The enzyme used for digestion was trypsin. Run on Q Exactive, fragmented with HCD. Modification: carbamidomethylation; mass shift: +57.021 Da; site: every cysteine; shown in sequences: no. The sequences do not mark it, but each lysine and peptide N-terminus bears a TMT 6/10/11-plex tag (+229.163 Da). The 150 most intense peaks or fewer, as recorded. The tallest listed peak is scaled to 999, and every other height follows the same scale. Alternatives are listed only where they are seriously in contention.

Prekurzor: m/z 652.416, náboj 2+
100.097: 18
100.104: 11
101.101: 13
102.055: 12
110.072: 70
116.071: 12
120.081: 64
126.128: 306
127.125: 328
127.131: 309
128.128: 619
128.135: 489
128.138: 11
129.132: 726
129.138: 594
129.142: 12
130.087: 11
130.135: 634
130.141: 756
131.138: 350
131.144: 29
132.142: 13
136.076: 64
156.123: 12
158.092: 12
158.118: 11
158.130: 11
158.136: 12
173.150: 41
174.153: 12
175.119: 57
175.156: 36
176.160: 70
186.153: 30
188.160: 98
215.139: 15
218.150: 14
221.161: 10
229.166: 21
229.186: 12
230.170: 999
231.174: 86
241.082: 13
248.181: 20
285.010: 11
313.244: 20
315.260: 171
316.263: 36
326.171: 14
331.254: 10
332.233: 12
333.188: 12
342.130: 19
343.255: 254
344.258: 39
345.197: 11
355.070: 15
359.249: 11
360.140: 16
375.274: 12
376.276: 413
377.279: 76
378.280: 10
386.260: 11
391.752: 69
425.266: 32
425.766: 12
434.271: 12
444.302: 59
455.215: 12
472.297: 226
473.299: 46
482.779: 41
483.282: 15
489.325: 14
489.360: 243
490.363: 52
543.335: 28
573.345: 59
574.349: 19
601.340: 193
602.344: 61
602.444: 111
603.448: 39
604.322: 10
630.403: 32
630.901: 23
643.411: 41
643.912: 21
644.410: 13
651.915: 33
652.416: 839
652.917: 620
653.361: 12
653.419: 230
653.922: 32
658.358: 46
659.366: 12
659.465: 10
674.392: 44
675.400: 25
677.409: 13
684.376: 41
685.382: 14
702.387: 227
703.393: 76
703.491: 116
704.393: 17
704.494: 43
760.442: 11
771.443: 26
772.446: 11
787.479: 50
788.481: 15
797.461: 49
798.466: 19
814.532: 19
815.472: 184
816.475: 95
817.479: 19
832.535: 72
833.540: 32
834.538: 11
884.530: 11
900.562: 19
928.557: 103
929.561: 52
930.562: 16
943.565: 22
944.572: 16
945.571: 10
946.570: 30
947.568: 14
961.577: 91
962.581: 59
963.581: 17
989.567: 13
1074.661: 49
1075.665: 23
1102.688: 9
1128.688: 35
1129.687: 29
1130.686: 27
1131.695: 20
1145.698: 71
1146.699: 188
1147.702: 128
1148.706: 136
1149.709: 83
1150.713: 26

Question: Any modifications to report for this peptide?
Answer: None to report.

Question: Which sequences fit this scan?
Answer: LEETLLK
P(correct): 99%

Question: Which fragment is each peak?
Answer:
230.17 intact tag
652.42 precursor++
130.14 reporter
129.13 reporter
130.14 reporter
652.92 precursor++ 13C
128.13 reporter
129.14 reporter
128.14 reporter
376.28 y1
131.14 reporter
127.13 reporter
127.13 reporter
126.13 reporter
343.26 b1
489.36 y2
653.42 precursor++ 13C2
702.39 b4
472.30 b2
601.34 b3
815.47 b5
315.26 a1
703.49 y4
602.44 y3
928.56 b6
816.48 b5 13C
961.58 y6
231.17 intact tag 13C
703.39 b4 13C
377.28 y1 13C
832.54 y5
602.34 b3 13C
573.35 a3
962.58 y6 13C
444.30 a2
490.36 y2 13C
929.56 b6 13C
787.48 a5
797.46 b5-H2O
473.30 b2 13C
674.39 a4
704.49 y4 13C
643.41 precursor-H2O++
684.38 b4-H2O
344.26 b1 13C
603.45 y3 13C
316.26 a1 13C
833.54 y5 13C
653.92 precursor++ 13C3
131.14 reporter
675.40 a4 13C
943.57 y6-H2O
643.91 precursor-H2O++ 13C
342.13 int. EET-H2O
798.47 b5-H2O 13C
574.35 a3 13C
817.48 b5 13C2
900.56 a6
704.39 b4 13C2
963.58 y6 13C2
930.56 b6 13C2
944.57 y6-H2O 13C
360.14 int. EET
788.48 a5 13C
215.14 int. TL
685.38 b4-H2O 13C
132.14 reporter 13C
644.41 precursor-H2O++ 13C2
102.06 immonium E
129.14 reporter
834.54 y5 13C2
128.14 reporter
359.25 y1-NH3
945.57 y6-H2O 13C2
378.28 y1 13C2

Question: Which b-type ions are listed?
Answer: b1, b2, b3, b4, b5 and b6.